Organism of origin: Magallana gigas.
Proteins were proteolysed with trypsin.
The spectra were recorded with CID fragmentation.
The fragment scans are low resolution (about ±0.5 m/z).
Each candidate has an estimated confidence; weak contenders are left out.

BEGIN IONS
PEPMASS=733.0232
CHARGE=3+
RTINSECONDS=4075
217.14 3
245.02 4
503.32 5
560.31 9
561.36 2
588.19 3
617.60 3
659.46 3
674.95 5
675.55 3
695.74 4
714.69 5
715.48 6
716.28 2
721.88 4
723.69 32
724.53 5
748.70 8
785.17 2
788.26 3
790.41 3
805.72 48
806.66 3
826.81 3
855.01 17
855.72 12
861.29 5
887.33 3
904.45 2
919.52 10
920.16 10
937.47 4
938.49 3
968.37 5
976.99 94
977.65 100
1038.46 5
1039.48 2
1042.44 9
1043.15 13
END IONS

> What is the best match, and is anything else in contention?
IMDEVNFDDMQAELISAKK
Probability: 0.99

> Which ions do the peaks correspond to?
560.31 -> y10^2 or a5, 588.19 -> b5, 617.60 -> y11^2, 659.46 -> y6, 674.95 -> y12^2, 748.70 -> y13^2, 805.72 -> y14^2, 855.01 -> y15^2, 919.52 -> y16^2, 976.99 -> y17^2, 1042.44 -> y18^2

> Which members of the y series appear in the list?
y6, y11, y12, y13, y14, y15, y16, y17 and y18.

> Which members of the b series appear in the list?
b5.

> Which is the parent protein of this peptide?
Elongation factor Tu, mitochondrial (A0A8W8M711), residues 448 to 466; number of other genes with the same peptide: 6.

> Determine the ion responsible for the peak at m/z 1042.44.
m/z 1042.44, ion y18^2, the last 18 residues (MDEVNFDDMQAELISAKK), charge 2+.